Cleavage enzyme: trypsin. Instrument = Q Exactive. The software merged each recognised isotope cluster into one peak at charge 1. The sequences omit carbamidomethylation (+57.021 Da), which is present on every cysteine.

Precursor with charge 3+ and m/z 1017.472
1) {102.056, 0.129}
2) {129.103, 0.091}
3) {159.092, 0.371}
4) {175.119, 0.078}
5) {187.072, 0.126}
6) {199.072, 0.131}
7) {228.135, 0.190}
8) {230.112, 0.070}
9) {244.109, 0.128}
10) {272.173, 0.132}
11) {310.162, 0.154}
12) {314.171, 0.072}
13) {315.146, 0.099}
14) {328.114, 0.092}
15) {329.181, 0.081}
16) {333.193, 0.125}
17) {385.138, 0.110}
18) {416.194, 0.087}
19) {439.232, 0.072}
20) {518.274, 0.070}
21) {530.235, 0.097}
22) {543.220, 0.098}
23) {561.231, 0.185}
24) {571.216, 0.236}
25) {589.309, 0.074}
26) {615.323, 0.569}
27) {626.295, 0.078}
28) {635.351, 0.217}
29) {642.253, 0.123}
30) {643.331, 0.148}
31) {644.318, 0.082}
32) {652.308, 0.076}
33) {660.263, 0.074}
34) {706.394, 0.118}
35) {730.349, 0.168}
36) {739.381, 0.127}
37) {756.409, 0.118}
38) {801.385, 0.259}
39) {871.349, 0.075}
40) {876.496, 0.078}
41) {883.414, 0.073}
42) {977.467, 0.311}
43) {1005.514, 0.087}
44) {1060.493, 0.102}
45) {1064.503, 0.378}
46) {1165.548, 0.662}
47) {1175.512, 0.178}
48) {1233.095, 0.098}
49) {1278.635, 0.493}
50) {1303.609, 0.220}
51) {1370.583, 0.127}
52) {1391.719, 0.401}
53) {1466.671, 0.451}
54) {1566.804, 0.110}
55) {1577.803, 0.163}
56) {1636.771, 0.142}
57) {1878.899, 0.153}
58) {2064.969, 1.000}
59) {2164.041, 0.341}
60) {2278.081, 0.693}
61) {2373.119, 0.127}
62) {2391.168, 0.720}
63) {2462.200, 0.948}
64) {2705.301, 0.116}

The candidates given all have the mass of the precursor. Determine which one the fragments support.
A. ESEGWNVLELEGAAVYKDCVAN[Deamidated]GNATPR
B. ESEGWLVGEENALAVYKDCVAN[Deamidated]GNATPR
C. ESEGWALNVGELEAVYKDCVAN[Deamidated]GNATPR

The answer is ESEGWALNVGELEAVYKDCVAN[Deamidated]GNATPR, option C. Looking at matched b and y ions, we get 13 for A, 13 for B and 20 for C.

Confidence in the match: 99%
Marked peaks: 102.056 (a1); 159.092 (imm W); 175.119 (y1); 187.072 (internal EG); 199.072 (b2-H2O); 228.135 (internal LN); 244.109 (internal GW); 272.173 (y2); 314.171 (internal LEA); 315.146 (internal GWA); 328.114 (b3-H2O); 385.138 (b4-H2O); 571.216 (b5-H2O); 615.323 (y6); 642.253 (b6-H2O); 652.308 (y12++); 660.263 (b6); 730.349 (y7); 801.385 (y8); 883.414 (y16++); 1060.493 (y10); 1175.512 (y11); 1303.609 (y12); 1466.671 (y13); 1636.771 (y15); 1878.899 (y17); 2064.969 (y19); 2164.041 (y20); 2278.081 (y21); 2391.168 (y22); 2462.200 (y23); 2705.301 (y25)